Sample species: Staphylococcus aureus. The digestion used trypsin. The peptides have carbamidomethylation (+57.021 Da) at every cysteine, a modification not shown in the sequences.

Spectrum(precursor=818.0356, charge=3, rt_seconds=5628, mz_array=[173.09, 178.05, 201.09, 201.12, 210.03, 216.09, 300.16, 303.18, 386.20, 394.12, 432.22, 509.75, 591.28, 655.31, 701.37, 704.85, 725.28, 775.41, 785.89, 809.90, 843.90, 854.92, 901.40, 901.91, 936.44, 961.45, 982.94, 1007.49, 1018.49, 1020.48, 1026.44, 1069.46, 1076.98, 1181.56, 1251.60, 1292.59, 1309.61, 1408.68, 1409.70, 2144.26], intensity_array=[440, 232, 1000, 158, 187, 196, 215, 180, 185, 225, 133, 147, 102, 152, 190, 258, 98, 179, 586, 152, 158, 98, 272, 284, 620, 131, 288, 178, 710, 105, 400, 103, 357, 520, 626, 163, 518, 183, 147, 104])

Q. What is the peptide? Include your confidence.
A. AEVTSYDDYVQYGGESGAKEAGR
Conf.: 99%

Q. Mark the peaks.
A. 303.18: y3, 432.22: y4, 775.41: y8, 961.45: y10, 1018.49: y11, 509.75: y11^2+, 1181.56: y12, 591.28: y12^2+, 1309.61: y13, 655.31: y13^2+, 1408.68: y14, 704.85: y14^2+, 843.90: y16^2+, 901.40: y17^2+, 982.94: y18^2+, 1026.44: y19^2+, 1076.98: y20^2+, 201.09: b2, 300.16: b3, 1292.59: y13-NH3, 173.09: a2, 201.12: int(VT), 394.12: int(YDD)
Looks chimeric with: KAGEPFAPGANPMHGR (2+, m/z 818.90): 386.20: b4, 701.37: b7, 936.44: y9, 1007.49: y10, 1251.60: y12